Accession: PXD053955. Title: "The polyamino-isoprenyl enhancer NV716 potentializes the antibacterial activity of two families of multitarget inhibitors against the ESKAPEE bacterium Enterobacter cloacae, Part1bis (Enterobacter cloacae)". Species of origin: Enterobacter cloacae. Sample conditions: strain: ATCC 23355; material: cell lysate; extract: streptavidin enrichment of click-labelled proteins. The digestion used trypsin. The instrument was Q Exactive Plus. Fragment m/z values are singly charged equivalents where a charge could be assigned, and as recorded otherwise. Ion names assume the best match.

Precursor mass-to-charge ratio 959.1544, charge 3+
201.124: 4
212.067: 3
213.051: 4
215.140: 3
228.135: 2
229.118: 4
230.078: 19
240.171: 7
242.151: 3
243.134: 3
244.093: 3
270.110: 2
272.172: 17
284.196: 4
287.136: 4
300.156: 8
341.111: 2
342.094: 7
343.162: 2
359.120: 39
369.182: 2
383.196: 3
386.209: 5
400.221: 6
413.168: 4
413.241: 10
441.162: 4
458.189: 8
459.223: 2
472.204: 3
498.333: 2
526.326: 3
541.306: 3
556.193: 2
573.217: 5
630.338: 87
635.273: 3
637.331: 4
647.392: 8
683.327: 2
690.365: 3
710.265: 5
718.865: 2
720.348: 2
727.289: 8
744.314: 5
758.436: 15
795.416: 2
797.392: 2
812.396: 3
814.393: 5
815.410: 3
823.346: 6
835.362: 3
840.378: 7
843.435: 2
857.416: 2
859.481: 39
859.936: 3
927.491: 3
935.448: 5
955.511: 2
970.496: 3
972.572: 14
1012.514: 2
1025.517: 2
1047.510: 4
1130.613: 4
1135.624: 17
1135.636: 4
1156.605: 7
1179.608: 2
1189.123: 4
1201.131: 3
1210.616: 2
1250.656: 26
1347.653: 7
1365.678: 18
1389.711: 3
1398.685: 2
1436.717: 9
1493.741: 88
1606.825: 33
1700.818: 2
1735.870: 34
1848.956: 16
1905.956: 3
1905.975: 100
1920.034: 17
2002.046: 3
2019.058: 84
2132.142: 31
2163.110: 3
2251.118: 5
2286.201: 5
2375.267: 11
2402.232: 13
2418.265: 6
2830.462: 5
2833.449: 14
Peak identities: 272.172 = y2 | 630.338 = y5 | 758.436 = y6 | 859.481 = y7 | 972.572 = y8 | 1135.624 = y9 | 1250.656 = y10 | 1365.678 = y11 | 1436.717 = y12 | 718.865 = y12++ | 1493.741 = y13 | 1606.825 = y14 | 1735.870 = y15 | 1848.956 = y16 | 1905.975 = y17 | 2019.058 = y18 | 2132.142 = y19 | 2418.265 = y21 | 230.078 = b2 | 359.120 = b3 | 458.189 = b4 | 573.217 = b5 | 744.314 = b6 | 2002.046 = y18-NH3 | 2286.201 = y20-NH3 | 1201.131 = y21-NH3++ | 212.067 = b2-H2O | 213.051 = b2-NH3 | 341.111 = b3-H2O | 342.094 = b3-NH3 | 441.162 = b4-NH3 | 556.193 = b5-NH3 | 727.289 = b6-NH3 | 840.378 = b7-NH3 | 201.124 = internal-EV-CO | 215.140 = internal-IT | 229.118 = internal-EV | 242.151 = internal-IGA | 243.134 = internal-LE | 244.093 = internal-NE | 284.196 = internal-ILG | 287.136 = internal-DK[+43.0058] | 300.156 = internal-GLE | 343.162 = internal-NEV | 400.221 = internal-DK[+43.0058]I | 413.241 = internal-LGLE
Proposed sequence: DNEVDK[+43.0058]ILGLEIGADDYITKPFNPR
Estimated confidence: 90%
PTMs: carbamylation on K6
Theoretical neutral mass: 2874.4400 Da
Species: Enterobacter cloacae
Order taken from the database: D1-N2, P21-N23, P24-R25